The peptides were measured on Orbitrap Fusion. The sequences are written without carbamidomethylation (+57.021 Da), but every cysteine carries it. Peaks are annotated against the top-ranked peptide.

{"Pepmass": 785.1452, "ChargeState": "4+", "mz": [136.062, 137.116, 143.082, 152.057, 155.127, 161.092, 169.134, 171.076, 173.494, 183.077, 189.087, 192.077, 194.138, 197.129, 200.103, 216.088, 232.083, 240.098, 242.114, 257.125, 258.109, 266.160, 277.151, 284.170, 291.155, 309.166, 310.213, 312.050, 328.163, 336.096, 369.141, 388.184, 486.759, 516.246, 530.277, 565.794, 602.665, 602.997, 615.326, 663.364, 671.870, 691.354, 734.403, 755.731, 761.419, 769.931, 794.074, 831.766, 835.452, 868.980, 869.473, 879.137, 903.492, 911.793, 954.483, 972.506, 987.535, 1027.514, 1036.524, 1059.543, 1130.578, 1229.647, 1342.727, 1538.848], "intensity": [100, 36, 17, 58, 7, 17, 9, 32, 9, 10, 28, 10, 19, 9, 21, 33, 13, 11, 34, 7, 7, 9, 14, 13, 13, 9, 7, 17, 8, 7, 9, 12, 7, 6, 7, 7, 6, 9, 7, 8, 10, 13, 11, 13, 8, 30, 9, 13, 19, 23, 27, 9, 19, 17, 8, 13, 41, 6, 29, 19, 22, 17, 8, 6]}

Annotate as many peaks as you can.
155.127 → y1 +K(+8.01)
284.170 → y2 +E
663.364 → y5 +NK(+8.01)E
734.403 → y6 +A
835.452 → y7 +T
972.506 → y8 +H
486.759 → y8²⁺
1059.543 → y9 +S
530.277 → y9²⁺
1130.578 → y10 +A
565.794 → y10²⁺
1229.647 → y11 +V
615.326 → y11²⁺
1342.727 → y12 +I
671.870 → y12²⁺
1538.848 → y14 +PV
769.931 → y14²⁺
868.980 → y16²⁺ +PT
1036.524 → y19²⁺ +PAS(+79.97)
691.354 → y19³⁺
755.731 → y21³⁺ +GK(+8.01)
794.074 → y22³⁺ +D
831.766 → y23³⁺ +L
189.087 → b2 +ST
388.184 → b4 +AQ
516.246 → b5 +Q
137.116 → y1-H2O
266.160 → y2-H2O
761.419 → y14-NH3²⁺
903.492 → y17-H3PO4²⁺
987.535 → y19-H3PO4²⁺
1027.514 → y19-H2O²⁺
171.076 → b2-H2O
242.114 → b3-H2O
161.092 → a2
169.134 → int(PV-CO)
194.138 → int(GK(+8.01))
197.129 → int(PV)
200.103 → int(AQ)
240.098 → int(QE-H2O)
257.125 → int(QQ)
258.109 → int(QE)
309.166 → int(DGK(+8.01))
310.213 → int(PVI)
328.163 → int(AQQ)
336.096 → int(PAS(+79.97))
869.473 → y16²⁺ M+1

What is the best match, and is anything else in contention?
STAQQELDGK(+8.01)PAS(+79.97)PTPVIVASHTANK(+8.01)EEK(+8.01) (confidence 95%)

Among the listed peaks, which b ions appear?
b2, b4 and b5.